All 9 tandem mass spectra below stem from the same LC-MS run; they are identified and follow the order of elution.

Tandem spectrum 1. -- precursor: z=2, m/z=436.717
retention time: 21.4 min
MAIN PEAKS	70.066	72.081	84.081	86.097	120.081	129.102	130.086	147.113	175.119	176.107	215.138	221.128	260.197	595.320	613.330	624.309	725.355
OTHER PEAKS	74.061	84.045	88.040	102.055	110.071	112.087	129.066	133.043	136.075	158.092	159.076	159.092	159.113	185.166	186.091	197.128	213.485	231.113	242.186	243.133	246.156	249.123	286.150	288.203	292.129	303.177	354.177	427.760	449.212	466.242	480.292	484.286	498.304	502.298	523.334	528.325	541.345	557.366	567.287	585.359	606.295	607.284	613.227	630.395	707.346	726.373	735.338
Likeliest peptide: FTGTYQR
Confidence: firm, 99%
Mods: none
Monoisotopic mass: 871.4188 Da
Labelled peaks:
* 120.081 = imm. F
* 624.309 = y_5
* 221.128 = a_2
* 175.119 = y_1
* 725.355 = y_6
* 136.075 = imm. Y
* 466.242 = y_3
* 286.150 = y_2-NH3
* 84.045 = imm. Q-NH3
* 74.061 = imm. T
* 249.123 = b_2
* 567.287 = y_4
* 112.087 = imm. R-NH3
* 303.177 = y_2
* 707.346 = y_6-H2O
* 606.295 = y_5-H2O
* 158.092 = y_1-NH3
* 354.177 = y_6-H2O++
* 449.212 = y_3-NH3
* 292.129 = internal YQ
* 231.113 = b_2-H2O
* 159.076 = internal TG
* 607.284 = y_5-NH3

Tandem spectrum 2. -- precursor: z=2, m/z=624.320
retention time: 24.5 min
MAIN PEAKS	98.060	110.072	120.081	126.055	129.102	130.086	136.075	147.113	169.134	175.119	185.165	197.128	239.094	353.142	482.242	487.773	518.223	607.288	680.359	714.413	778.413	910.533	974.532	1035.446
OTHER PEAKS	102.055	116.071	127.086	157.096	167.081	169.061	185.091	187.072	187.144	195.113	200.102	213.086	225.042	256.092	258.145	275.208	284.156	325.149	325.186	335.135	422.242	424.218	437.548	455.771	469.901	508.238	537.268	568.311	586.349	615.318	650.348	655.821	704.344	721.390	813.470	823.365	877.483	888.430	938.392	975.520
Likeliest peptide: EGSPVGAIDM(ox)KK
Confidence: firm, 99%
Mods: oxidation on M10
Monoisotopic mass: 1246.6227 Da
Labelled peaks:
* 129.102 = y_1-H2O
* 778.413 = y_7
* 714.413 = y_7-CH4SO
* 147.113 = y_1
* 487.773 = y_9++
* 130.086 = y_1-NH3
* 910.533 = y_9-CH4SO
* 353.142 = b_4-H2O
* 974.532 = y_9
* 877.483 = y_8
* 422.242 = y_3
* 537.268 = y_4
* 187.072 = b_2
* 455.771 = y_9-CH4SO++
* 721.390 = y_6
* 102.055 = a_1
* 256.092 = b_3-H2O
* 169.061 = b_2-H2O
* 275.208 = y_2
* 325.186 = internal PVGA
* 650.348 = y_5
* 615.318 = precursor-H2O++

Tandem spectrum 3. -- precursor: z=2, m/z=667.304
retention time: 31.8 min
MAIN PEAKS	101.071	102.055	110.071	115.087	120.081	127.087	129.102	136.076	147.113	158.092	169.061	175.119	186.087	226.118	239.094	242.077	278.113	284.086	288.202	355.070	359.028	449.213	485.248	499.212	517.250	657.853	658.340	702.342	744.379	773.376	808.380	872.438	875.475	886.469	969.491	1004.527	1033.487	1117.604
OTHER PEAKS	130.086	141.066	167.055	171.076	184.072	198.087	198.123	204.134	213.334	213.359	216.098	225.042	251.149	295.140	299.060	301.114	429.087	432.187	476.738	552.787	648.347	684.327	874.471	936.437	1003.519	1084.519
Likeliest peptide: NADPQC(cam)NVM(ox)LR
Confidence: firm, 99%
Mods: carbamidomethylation on C6 and oxidation on M9
Monoisotopic mass: 1332.5915 Da
Source protein: SAM-dependent MTase RsmB/NOP-type domain-containing protein (DPMN_169396, A0A9D4IC68)
Labelled peaks:
* 969.491 = y_8-CH4SO
* 186.087 = b_2
* 517.250 = y_8++
* 175.119 = y_1
* 1033.487 = y_8
* 169.061 = b_2-NH3
* 158.092 = a_2
* 744.379 = y_6-CH4SO
* 808.380 = y_6
* 101.071 = imm. Q
* 485.248 = y_8-CH4SO++
* 872.438 = y_7-CH4SO
* 288.202 = y_2
* 284.086 = b_3-NH3
* 648.347 = y_5
* 301.114 = b_3
* 1084.519 = y_9-CH4SO
* 936.437 = y_7

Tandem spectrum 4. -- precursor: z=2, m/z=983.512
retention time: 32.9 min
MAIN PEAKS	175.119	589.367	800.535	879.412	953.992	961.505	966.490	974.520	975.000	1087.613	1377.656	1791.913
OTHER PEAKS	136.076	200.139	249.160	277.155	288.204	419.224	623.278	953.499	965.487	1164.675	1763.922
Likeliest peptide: LYNSMNRPGTKDSTLIR
Confidence: good, 90%
Mods: none
Monoisotopic mass: 1965.0102 Da
Source protein: Annexin (DPMN_098065, A0A9D4R6A9)
Labelled peaks:
* 589.367 = y_5
* 975.000 = precursor-NH3++
* 1377.656 = b_12
* 175.119 = y_1
* 1087.613 = y_10
* 879.412 = b_7
* 1791.913 = b_16
* 288.204 = y_2
* 1763.922 = a_16
* 136.076 = imm. Y
* 277.155 = b_2
* 249.160 = a_2

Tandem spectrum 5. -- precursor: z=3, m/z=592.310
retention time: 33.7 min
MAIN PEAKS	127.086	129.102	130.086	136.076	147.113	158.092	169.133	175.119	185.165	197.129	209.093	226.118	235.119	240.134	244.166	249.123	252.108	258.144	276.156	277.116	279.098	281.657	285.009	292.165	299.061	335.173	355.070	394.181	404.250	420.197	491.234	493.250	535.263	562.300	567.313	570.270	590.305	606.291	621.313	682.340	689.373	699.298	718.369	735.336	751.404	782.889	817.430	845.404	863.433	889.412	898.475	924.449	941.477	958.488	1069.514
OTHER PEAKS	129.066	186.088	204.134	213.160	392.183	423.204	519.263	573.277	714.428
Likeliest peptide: VPHNAAVQIYDYKEK
Confidence: firm, 99%
Mods: none
Monoisotopic mass: 1773.9050 Da
Labelled peaks:
* 129.102 = y_1-H2O
* 590.305 = b_6
* 136.076 = imm. Y
* 845.404 = y_6
* 567.313 = y_4
* 689.373 = b_7
* 682.340 = y_5
* 958.488 = y_7
* 491.234 = internal PHNAA
* 817.430 = b_8
* 394.181 = internal HNAA
* 147.113 = y_1
* 197.129 = b_2
* 235.119 = internal PH
* 404.250 = y_3
* 130.086 = y_1-NH3
* 292.165 = internal YK
* 276.156 = y_2
* 1069.514 = y_8-NH3
* 279.098 = internal YD
* 252.108 = internal HN
* 535.263 = y_8-NH3++
* 420.197 = internal PHNA
* 258.144 = y_2-H2O
* 169.133 = a_2
* 158.092 = internal NA-CO
* 392.183 = internal IYD
* 573.277 = b_6-NH3
* 186.088 = internal NA
* 423.204 = y_6++
* 519.263 = b_5

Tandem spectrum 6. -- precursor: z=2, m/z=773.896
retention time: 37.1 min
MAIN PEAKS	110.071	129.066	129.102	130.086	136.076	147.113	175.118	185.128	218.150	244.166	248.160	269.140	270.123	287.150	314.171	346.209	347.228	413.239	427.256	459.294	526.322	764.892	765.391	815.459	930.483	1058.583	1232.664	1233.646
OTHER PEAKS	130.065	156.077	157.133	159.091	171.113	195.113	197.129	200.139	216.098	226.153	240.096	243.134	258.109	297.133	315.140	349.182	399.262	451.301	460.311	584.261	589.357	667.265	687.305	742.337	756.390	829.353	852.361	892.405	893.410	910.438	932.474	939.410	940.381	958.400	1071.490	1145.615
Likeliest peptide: QWSSKDNEIIGAAK
Confidence: firm, 99%
Mods: none
Monoisotopic mass: 1545.7787 Da
Source protein: Vinculin (DPMN_012852, A0A9D4N7T8)
Labelled peaks:
* 129.102 = y_1-H2O
* 765.391 = precursor-NH3++
* 346.209 = y_4
* 147.113 = y_1
* 764.892 = precursor-H2O++
* 218.150 = y_2
* 1232.664 = y_12
* 287.150 = a_2
* 459.294 = y_5
* 930.483 = y_9
* 413.239 = internal EIIG
* 130.086 = y_1-NH3
* 815.459 = y_8
* 1058.583 = y_10
* 129.066 = internal GA
* 1071.490 = b_9-NH3
* 1145.615 = y_11
* 297.133 = b_2-H2O
* 159.091 = imm. W
* 829.353 = b_7-NH3
* 958.400 = b_8-NH3
* 315.140 = b_2
* 171.113 = internal IG
* 200.139 = y_2-H2O
* 243.134 = internal EI

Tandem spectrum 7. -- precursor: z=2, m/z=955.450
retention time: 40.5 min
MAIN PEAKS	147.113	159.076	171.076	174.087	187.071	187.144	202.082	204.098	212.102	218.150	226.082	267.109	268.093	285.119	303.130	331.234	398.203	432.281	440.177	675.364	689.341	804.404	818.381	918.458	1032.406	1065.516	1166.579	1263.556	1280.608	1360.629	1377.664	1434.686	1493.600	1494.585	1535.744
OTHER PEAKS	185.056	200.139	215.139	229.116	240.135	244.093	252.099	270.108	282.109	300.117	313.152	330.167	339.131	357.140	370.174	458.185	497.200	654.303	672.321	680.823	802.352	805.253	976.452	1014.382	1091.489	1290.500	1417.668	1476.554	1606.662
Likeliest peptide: ESTGTGPNTFNENETIAK
Confidence: good, 90%
Mods: none
Monoisotopic mass: 1908.8701 Da
Source protein: Uncharacterized protein (DPMN_011642, A0A9D4S078)
Labelled peaks:
* 218.150 = y_2
* 1065.516 = y_9
* 918.458 = y_8
* 689.341 = y_12++
* 1434.686 = y_13
* 1377.664 = y_12
* 187.144 = internal TI-CO
* 1166.579 = y_10
* 432.281 = y_4
* 147.113 = y_1
* 675.364 = y_6
* 804.404 = y_7
* 159.076 = internal TG
* 1535.744 = y_14
* 212.102 = internal PN
* 331.234 = y_3
* 1280.608 = y_11
* 226.082 = internal NE-H2O
* 1360.629 = y_12-NH3
* 680.823 = y_12-NH3++
* 458.185 = b_5-H2O
* 215.139 = internal TI
* 313.152 = internal PNT
* 300.117 = b_3-H2O
* 244.093 = internal NE
* 1417.668 = y_13-NH3
* 370.174 = internal TGPN
* 200.139 = y_2-H2O
* 357.140 = b_4-H2O

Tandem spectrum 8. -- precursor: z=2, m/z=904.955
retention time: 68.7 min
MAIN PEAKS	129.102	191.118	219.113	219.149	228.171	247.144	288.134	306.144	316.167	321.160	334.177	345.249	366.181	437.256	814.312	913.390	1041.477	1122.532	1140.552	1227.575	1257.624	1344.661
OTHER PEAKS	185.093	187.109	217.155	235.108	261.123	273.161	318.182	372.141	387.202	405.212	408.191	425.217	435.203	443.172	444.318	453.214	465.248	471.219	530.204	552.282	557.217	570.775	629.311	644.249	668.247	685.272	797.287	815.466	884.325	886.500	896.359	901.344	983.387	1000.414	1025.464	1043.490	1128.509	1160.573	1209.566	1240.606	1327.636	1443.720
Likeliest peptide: FAFVSPC(cam)NANQEVKVV
Confidence: firm, 99%
Mods: carbamidomethylation on C7
Monoisotopic mass: 1807.8927 Da
Source protein: Uncharacterized protein (DPMN_089093, A0A9D4KVR5)
Labelled peaks:
* 219.113 = b_2
* 366.181 = b_3
* 1257.624 = y_11
* 1344.661 = y_12
* 191.118 = a_2
* 219.149 = internal FV-CO
* 334.177 = internal FVS
* 345.249 = y_3
* 247.144 = internal FV
* 437.256 = a_4
* 228.171 = internal VK
* 316.167 = internal FVS-H2O
* 685.272 = internal PC(cam)NANQ
* 187.109 = internal VS
* 1443.720 = y_13
* 405.212 = internal AFVS
* 557.217 = internal PC(cam)NAN
* 443.172 = internal PC(cam)NA
* 1327.636 = y_12-NH3
* 1240.606 = y_11-NH3
* 629.311 = y_11++
* 318.182 = internal AFV
* 1160.573 = y_10
* 471.219 = internal NQEV
* 217.155 = y_2
* 552.282 = b_5
* 815.466 = y_7
* 465.248 = b_4
* 444.318 = y_4
* 886.500 = y_8
* 185.093 = internal SP

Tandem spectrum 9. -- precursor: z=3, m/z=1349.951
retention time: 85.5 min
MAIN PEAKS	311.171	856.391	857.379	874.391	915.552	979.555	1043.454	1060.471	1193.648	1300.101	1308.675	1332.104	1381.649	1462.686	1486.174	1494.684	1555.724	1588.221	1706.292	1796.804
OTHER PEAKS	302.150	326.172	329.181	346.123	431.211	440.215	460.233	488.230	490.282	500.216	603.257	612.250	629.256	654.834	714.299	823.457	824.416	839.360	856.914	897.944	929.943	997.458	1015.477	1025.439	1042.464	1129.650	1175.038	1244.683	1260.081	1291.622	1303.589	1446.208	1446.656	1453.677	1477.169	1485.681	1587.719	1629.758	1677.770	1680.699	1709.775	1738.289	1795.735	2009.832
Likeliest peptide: NLTEDGPFWPEVGSGIC(cam)C(cam)GIFGSSGDDVDRLGFAM(ox)LR
Confidence: good, 90%
Mods: carbamidomethylation on C17, carbamidomethylation on C18 and oxidation on M35
Monoisotopic mass: 4046.8237 Da
Labelled peaks:
* 1462.686 = y_13-H2O
* 1494.684 = y_28++
* 979.555 = y_8
* 1332.104 = y_25++
* 1588.221 = y_29++ 13C
* 1300.101 = y_25-CH4SO++
* 915.552 = y_8-CH4SO
* 1486.174 = y_28-NH3++
* 1060.471 = b_9
* 856.391 = y_16++
* 311.171 = b_3-H2O
* 1043.454 = b_9-NH3
* 1555.724 = y_29-CH4SO++
* 857.379 = b_8-NH3
* 1308.675 = y_11
* 1193.648 = y_10
* 1381.649 = y_26++
* 1706.292 = y_32-CH4SO++
* 874.391 = b_8
* 1042.464 = b_9-H2O
* 1129.650 = y_10-CH4SO
* 929.943 = y_17++
* 329.181 = b_3
* 1738.289 = y_32++
* 1587.719 = y_29++
* 1175.038 = y_21++
* 346.123 = internal TED
* 612.250 = b_6-H2O
* 1709.775 = y_31++
* 302.150 = internal GPF
* 1485.681 = y_28-H2O++
* 897.944 = y_17-CH4SO++
* 488.230 = internal GPFW
* 440.215 = b_4-H2O
* 431.211 = internal PFW
* 823.457 = y_7
* 1260.081 = y_23++
* 1291.622 = y_11-NH3
* 1303.589 = y_24++
* 326.172 = internal PEV
* 490.282 = y_8++
* 654.834 = y_11++

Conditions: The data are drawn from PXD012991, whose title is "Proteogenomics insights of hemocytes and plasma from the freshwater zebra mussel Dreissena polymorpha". Sample species: Dreissena polymorpha. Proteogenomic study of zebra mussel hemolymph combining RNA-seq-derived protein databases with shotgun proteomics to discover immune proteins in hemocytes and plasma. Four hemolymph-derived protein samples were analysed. The enzyme used for digestion was trypsin. For these measurements the instrument was Q Exactive.